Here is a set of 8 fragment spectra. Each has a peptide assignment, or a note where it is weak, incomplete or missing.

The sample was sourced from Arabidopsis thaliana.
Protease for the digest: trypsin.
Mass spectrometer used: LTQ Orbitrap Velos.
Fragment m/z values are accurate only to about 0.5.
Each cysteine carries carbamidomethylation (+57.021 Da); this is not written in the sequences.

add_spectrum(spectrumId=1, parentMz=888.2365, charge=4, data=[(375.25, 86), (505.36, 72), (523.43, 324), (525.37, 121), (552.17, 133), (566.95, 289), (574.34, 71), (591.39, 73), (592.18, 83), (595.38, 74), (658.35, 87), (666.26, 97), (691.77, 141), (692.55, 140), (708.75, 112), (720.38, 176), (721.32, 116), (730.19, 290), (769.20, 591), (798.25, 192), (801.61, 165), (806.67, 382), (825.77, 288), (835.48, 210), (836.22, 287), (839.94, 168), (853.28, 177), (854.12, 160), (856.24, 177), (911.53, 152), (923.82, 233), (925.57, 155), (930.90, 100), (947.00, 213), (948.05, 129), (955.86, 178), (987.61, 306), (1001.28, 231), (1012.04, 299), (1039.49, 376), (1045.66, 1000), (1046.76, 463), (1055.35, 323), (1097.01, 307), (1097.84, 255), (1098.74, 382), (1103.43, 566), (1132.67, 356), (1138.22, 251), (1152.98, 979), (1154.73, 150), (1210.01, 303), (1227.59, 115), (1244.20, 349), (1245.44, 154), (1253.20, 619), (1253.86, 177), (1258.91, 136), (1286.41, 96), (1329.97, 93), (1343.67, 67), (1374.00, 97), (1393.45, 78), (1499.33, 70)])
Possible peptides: {"GSLVEDHILIIPIEHLPNTLVLSPEVESELSR selected as M+1": "high"}
Formula: C159H262N40O51; Order taken from the database: G1-L20, P24-V26, S28-E29, S31-R32
Annotated peaks:
mz,ion
375.25,y3
523.43,y9(2+)
566.95,y10(2+)
574.34,y5-NH3
591.39,y5
720.38,y6
769.20,b21(3+)
806.67,b22(3+)
1045.66,y9
1097.01,b30(3+)
1103.43,b20(2+)
1132.67,y10
1152.98,b21(2+)
1227.59,y11-H2O or y22-H2O(2+)
1253.20,b23(2+)

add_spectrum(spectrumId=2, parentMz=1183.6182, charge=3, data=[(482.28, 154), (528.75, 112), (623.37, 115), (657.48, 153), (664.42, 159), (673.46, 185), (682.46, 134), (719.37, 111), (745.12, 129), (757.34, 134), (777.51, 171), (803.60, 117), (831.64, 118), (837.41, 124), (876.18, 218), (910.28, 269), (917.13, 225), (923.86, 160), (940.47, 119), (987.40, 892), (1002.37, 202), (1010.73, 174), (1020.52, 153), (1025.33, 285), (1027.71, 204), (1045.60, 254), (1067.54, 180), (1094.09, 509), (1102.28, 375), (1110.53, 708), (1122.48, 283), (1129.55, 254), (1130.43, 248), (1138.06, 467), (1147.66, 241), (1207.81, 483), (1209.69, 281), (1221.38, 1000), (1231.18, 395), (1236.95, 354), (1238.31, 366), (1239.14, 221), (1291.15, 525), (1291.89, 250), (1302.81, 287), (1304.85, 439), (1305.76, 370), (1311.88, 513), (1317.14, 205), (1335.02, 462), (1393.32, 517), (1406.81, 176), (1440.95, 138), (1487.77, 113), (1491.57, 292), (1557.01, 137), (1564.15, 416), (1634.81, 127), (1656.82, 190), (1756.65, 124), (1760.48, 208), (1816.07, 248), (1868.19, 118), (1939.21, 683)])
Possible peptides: {"VKGQGTGTEFVVTLIAVDDEISVNAAM(+15.99)LQEGIAR selected as M+1": "very low"}
Annotated peaks:
mz,ion
673.46,y6
745.12,y14(2+)
987.40,b10-H2O or y9-NH3
1236.95,b24(2+)
1304.85,b13
1305.76,b13 13C
1816.07,b18

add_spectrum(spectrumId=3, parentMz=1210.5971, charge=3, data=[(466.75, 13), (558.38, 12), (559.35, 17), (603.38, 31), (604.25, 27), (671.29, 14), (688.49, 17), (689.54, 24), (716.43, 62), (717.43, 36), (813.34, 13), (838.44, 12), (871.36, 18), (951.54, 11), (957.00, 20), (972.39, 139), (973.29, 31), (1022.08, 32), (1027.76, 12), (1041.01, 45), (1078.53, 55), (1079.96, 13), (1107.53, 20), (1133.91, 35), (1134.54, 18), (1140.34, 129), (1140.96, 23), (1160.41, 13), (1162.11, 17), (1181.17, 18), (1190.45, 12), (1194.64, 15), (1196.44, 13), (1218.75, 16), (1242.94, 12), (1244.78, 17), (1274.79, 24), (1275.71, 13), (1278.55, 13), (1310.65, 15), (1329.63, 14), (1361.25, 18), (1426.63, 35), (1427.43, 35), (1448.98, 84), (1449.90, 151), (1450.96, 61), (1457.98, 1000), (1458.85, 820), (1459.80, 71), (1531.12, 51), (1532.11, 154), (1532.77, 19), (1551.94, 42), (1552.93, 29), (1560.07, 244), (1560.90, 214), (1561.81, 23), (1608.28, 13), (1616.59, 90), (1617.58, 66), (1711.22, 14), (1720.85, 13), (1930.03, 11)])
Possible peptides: {"VLWIGFPPTATQCNDEQ(+0.98)ILHNAM(+15.99)ILFGEIER": "low", "VLWIGFPPTATQCN(+0.98)DEQILHNAM(+15.99)ILFGEIER": "very low", "VLWIGFPPTATQCNDEQILHN(+0.98)AM(+15.99)ILFGEIER": "very low"}
The site of the modification is ambiguous.
Annotated peaks, assuming the first:
mz,ion
603.38,y5
716.43,b6
717.43,b6 13C
972.39,y25(3+)
1140.34,y29(3+)
1274.79,y21(2+)
1448.98,y25-H2O(2+)
1457.98,y25(2+)
1531.12,y26(2+)
1560.07,y27(2+)
1616.59,y28(2+)

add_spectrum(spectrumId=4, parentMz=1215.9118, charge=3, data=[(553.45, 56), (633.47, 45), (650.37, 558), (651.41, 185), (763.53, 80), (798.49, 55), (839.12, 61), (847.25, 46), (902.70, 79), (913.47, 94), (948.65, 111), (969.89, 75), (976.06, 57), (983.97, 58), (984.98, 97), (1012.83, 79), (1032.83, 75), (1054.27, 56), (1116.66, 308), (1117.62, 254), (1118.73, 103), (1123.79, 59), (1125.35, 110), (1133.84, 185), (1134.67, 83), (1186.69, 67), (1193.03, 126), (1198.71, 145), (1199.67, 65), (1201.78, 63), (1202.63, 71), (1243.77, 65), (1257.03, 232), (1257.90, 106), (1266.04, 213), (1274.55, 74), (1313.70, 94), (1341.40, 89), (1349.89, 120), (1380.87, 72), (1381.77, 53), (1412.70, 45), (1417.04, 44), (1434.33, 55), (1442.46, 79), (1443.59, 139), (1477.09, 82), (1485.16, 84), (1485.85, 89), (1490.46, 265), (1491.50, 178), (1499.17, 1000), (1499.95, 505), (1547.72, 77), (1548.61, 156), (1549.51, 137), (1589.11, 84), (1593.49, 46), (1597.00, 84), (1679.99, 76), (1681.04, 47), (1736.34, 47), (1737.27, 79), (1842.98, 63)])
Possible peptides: no peptide assigned

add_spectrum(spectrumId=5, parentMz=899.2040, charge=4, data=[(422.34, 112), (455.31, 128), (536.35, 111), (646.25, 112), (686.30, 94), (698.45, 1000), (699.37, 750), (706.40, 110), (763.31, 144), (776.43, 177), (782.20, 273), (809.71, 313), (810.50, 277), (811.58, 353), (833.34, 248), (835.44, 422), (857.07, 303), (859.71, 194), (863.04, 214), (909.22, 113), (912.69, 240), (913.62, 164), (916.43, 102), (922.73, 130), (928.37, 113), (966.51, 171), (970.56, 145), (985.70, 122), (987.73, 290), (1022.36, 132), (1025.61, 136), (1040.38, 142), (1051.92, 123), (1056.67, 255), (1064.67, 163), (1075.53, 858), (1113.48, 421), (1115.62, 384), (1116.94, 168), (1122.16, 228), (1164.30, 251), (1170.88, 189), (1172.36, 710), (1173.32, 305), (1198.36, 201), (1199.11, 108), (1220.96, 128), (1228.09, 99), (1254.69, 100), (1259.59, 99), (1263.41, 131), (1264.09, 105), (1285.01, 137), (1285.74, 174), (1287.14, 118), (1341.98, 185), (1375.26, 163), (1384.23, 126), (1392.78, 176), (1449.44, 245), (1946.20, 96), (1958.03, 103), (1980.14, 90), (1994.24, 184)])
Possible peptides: {"SGILSNNSTCGAIKEESHDEVNPGALTLPAASKPK selected as M+1": "moderate", "SGILSN(+0.98)NSTCGAIKEESHDEVNPGALTLPAASKPK": "very low", "SGILSNN(+0.98)STCGAIKEESHDEVNPGALTLPAASKPK": "very low"}
The extra dalton could be deamidation or an isotope peak.
Annotated peaks, assuming the first:
mz,ion
686.30,b7
698.45,y7
811.58,y8
833.34,b24(3+)
857.07,b25(3+)
912.69,y9
913.62,y9 13C
928.37,b27(3+)
966.51,y19(2+)
1025.61,y10
1056.67,b20-H2O(2+)
1172.36,b22(2+)
1220.96,b23(2+)
1285.01,b25(2+)

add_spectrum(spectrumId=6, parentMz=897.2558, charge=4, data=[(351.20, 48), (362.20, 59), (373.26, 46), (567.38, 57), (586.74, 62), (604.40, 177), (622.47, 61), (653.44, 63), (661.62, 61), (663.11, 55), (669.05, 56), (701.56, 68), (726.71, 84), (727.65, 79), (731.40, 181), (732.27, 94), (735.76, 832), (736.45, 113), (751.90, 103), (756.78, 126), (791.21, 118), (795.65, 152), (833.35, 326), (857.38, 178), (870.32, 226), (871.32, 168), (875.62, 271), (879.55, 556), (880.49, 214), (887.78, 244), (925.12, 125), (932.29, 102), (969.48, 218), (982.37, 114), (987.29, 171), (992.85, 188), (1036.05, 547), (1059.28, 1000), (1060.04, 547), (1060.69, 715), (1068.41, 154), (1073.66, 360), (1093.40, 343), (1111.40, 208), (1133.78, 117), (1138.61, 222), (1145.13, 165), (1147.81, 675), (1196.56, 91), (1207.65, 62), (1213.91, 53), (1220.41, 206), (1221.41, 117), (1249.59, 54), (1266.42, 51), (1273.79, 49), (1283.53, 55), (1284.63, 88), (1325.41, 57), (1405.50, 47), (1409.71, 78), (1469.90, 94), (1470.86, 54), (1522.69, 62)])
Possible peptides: none found

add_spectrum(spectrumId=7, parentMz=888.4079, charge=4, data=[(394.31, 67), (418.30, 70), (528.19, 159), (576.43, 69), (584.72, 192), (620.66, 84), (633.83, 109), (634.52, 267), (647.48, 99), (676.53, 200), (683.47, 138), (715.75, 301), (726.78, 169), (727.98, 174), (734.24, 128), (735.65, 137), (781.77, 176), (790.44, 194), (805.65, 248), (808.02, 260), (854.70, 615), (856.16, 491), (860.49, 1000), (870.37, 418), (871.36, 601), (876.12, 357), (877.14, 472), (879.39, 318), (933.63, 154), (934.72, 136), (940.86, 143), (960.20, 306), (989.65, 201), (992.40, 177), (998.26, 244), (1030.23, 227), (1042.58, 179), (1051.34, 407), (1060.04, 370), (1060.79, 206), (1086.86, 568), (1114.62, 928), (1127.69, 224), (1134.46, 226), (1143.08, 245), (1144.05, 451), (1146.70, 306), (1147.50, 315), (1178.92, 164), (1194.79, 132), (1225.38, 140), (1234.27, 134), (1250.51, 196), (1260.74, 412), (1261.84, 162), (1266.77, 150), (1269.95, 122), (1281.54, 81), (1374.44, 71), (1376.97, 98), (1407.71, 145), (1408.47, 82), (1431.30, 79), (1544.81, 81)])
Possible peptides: {"DLIGPAM(+15.99)YFGLMGDGQPIGRYDDMWAGWCIK selected as M+1": "very low"}
Annotated peaks:
mz,ion
734.24,y6
1051.34,y8
1178.92,y20(2+)
1250.51,b23(2+)
1281.54,y10

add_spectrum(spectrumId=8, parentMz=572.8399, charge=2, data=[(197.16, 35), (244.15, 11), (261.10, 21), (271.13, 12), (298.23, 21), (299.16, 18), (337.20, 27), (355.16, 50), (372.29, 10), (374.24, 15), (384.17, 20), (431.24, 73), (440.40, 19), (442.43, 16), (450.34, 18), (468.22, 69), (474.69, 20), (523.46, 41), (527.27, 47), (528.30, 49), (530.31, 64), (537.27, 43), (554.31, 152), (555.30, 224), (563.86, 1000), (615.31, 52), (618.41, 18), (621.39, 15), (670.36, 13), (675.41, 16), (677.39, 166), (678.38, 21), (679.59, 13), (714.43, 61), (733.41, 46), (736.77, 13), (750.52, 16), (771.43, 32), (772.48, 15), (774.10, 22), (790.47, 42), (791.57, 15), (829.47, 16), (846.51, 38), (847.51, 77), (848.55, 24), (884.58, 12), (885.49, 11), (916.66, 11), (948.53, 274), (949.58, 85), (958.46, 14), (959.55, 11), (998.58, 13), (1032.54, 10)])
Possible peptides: {"(+26.02)-VATGLFVGLNK": "high"}
Error: +0.0 ppm; Order taken from the database: V1-A2
Annotated peaks:
mz,ion
197.16,b2
261.10,y2
298.23,b3
337.20,b4-H2O
355.16,b4
374.24,y3
431.24,y4
468.22,b5
530.31,y5
563.86,parent-H2O(2+)
615.31,b6
677.39,y6
678.38,y6 13C
714.43,b7
771.43,b8
790.47,y7
791.57,y7 13C
847.51,y8
848.55,y8 13C
948.53,y9
949.58,y9 13C
998.58,b10